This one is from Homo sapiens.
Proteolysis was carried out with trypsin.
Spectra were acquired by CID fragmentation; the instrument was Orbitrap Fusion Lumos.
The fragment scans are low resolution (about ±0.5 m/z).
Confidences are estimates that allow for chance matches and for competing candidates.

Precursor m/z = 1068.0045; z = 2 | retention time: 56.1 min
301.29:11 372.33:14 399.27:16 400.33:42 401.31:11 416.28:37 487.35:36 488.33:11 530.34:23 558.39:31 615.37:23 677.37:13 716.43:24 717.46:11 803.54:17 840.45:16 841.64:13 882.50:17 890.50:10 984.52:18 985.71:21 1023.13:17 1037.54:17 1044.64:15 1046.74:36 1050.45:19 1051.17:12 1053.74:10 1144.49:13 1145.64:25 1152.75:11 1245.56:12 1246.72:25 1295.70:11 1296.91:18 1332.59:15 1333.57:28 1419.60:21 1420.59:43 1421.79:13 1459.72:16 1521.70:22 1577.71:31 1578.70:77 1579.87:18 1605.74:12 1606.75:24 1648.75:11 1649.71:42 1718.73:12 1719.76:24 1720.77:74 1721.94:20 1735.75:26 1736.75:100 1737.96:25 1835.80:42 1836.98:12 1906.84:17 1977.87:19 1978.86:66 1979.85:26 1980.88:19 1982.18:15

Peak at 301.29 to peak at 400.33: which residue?
Measured gap 99.04 versus residue mass 99.07: a match to valine (V).

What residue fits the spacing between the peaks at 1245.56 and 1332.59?
The spacing comes out at 87.03. That corresponds to serine (S), residue mass 87.03.

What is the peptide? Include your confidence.
[TMT6plex]-AVSAGTSSTC[Carbamidomethyl]GSYFNPGSR (0.99)

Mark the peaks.
b1 = 301.29; a2 = 372.33; y4-NH3 = 399.27; b2 = 400.33; b2 iso1 = 401.31; y4 = 416.28; b3 = 487.35; b3 iso1 = 488.33; y5 = 530.34; b4 = 558.39; b5 = 615.37; y6 = 677.37; b6 = 716.43; b6 iso1 = 717.46; b7 = 803.54; y7 = 840.45; b8 = 890.50; y9 = 984.52; y10 = 1144.49; y11 = 1245.56; b12 = 1295.70; y12 = 1332.59; y13 = 1419.60; y15 = 1577.71; b14 = 1605.74; y16 = 1648.75; y17-NH3 = 1718.73; b15 = 1719.76; y17 = 1735.75